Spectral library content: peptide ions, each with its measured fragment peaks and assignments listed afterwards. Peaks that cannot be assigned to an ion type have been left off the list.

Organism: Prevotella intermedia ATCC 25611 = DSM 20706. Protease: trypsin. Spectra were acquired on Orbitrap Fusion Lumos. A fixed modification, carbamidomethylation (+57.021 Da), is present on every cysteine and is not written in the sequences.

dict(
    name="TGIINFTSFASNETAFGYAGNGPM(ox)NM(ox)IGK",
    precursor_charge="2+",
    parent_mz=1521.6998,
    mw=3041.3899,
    m_z=np.array([120.08, 204.13, 272.16, 317.22, 318.15, 363.17, 385.24, 464.25, 482.26, 499.29, 578.30, 629.33, 646.36, 758.39, 815.41, 822.38, 879.41, 929.45, 963.49, 986.47, 1050.47, 1057.51, 1121.51, 1277.59, 1341.59, 1424.66, 1425.66, 1488.66, 1489.66, 1495.69]),
    RelativeIntensity=np.array([18, 20, 100, 20, 19, 23, 18, 18, 54, 18, 25, 33, 41, 59, 94, 29, 70, 22, 19, 90, 63, 70, 38, 67, 46, 34, 42, 21, 23, 22]),
    assignment=["F immonium", "y2", "b3", "y3", "M(ox)IG internal", "NFT internal", "b4", "y4", "b5-NH3", "b5", "y5", "b6-NH3", "b6", "y7-CH4SO", "y8-CH4SO", "y7", "y8", "y9-CH4SO", "b9-H2O", "y10-CH4SO", "y10", "y11-CH4SO", "y11", "y13-CH4SO", "y13", "y14-CH4SO", "y14-CH4SO isotope", "y14", "y14 isotope", "y15-CH4SO"]
)
How sure: 0.99

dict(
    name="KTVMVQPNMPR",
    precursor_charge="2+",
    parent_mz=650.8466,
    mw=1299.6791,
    m_z=np.array([101.11, 173.13, 175.12, 201.12, 212.14, 226.12, 228.13, 230.15, 255.15, 272.17, 311.21, 329.22, 332.16, 359.17, 403.21, 442.25, 460.26, 559.33, 597.28, 614.31, 725.34, 742.37, 841.44, 972.48, 1071.55, 1154.59, 1172.59]),
    RelativeIntensity=np.array([14, 10, 15, 12, 11, 9, 9, 14, 12, 27, 11, 10, 8, 10, 9, 7, 8, 11, 9, 81, 17, 70, 73, 88, 100, 15, 73]),
    assignment=["a1", "TV-CO internal", "y1", "TV internal", "b2-H2O", "QP internal", "VQ internal", "b2", "y2-NH3", "y2", "b3-H2O", "b3", "TVM internal", "MVQ internal", "y3", "b4-H2O", "b4", "b5", "y5-NH3", "y5", "y6-NH3", "y6", "y7", "y8", "y9", "y10-H2O", "y10"]
)
How sure: 0.99

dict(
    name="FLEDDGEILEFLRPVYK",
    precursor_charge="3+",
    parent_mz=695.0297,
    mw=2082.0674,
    m_z=np.array([120.08, 129.10, 130.09, 136.08, 147.11, 187.07, 197.13, 215.14, 231.06, 233.16, 243.13, 261.16, 288.08, 300.16, 302.10, 310.18, 342.09, 358.16, 360.10, 390.20, 415.18, 417.12, 506.30, 526.30, 582.84, 639.38, 662.40, 732.42, 732.92, 775.48, 789.93, 847.44, 902.96, 911.96, 922.55, 968.50, 1051.59, 1147.66, 1164.68, 1277.76]),
    RelativeIntensity=np.array([89, 6, 3, 5, 9, 7, 2, 7, 2, 100, 6, 27, 3, 4, 11, 13, 4, 3, 2, 3, 4, 12, 17, 3, 9, 11, 14, 12, 12, 12, 10, 19, 11, 39, 29, 8, 41, 3, 48, 18]),
    assignment=["F immonium", "y1-H2O", "y1-NH3", "Y immonium", "y1", "GE internal", "PV internal", "LE-CO internal", "DD internal", "a2", "LE internal", "b2", "DDG internal", "GEI internal", "DGE internal", "y2", "EDD-H2O internal", "LED internal", "EDD internal", "b3", "DGEI internal", "EDDG internal", "y4", "y8 2+", "y9 2+", "y10 2+", "y5", "y12 2+", "y12 2+ isotope", "y6", "y13 2+", "y14 2+", "y15-H2O 2+", "y15 2+", "y7", "y16 2+", "y8", "y9-NH3", "y9", "y10"]
)
How sure: 0.99

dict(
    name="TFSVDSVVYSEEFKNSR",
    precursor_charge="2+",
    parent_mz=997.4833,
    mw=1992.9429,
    m_z=np.array([120.08, 136.08, 158.09, 175.12, 187.11, 221.13, 249.12, 284.12, 302.14, 318.14, 336.16, 376.20, 417.21, 449.21, 532.24, 651.36, 780.40, 988.48, 1142.52, 1159.54, 1241.58, 1258.61, 1357.69, 1444.71, 1541.72, 1559.74, 1745.82]),
    RelativeIntensity=np.array([9, 11, 10, 19, 8, 46, 25, 10, 12, 16, 14, 9, 11, 8, 13, 10, 25, 13, 9, 100, 11, 91, 34, 25, 11, 32, 15]),
    assignment=["F immonium", "Y immonium", "y1-NH3", "y1", "SV internal", "a2", "b2", "SVD-H2O internal", "SVD internal", "b3-H2O", "b3", "y3", "b4-H2O", "FSVD internal", "b5-H2O", "y5", "y6", "precursor-H2O 2+", "y9-NH3", "y9", "y10-NH3", "y10", "y11", "y12", "y13-H2O", "y13", "y15"]
)
How sure: 0.90